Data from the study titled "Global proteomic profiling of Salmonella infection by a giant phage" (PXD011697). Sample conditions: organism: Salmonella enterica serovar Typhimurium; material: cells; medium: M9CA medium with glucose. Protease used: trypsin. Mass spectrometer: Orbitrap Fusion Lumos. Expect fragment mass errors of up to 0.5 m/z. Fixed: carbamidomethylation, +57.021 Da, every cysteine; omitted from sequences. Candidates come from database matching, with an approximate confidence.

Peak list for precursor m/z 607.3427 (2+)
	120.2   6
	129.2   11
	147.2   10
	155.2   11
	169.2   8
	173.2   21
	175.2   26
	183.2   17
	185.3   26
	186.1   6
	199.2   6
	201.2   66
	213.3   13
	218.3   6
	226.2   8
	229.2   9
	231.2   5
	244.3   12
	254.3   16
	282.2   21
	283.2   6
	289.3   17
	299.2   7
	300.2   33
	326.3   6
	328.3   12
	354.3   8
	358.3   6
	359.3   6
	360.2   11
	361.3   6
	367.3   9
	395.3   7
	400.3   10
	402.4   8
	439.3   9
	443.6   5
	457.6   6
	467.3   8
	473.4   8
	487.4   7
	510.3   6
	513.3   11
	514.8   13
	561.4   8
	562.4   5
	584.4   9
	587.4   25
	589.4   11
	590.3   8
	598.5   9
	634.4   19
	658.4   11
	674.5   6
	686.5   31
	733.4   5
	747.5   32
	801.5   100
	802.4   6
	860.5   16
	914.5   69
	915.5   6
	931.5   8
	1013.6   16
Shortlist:
1. EAVIDVNALAAK 99%
Modified residues: none
Elemental formula: C53H92N14O18
Monoisotopic mass: 1212.6714 Da
Matched intensity: 53%
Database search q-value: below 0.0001
Stretches of unproven order: E1-A2
Fragment matches: 147.2 -> y1 | 218.3 -> y2 | 289.3 -> y3 | 402.4 -> y4 | 473.4 -> y5 | 587.4 -> y6 | 686.5 -> y7 | 801.5 -> y8 | 914.5 -> y9 | 1013.6 -> y10 | 201.2 -> b2 | 300.2 -> b3 | 129.2 -> y1-H2O | 183.2 -> b2-H2O | 282.2 -> b3-H2O | 395.3 -> b4-H2O | 510.3 -> b5-H2O | 173.2 -> a2 | 598.5 -> precursor-H2O 2+ | 802.4 -> y8 iso1 | 915.5 -> y9 iso1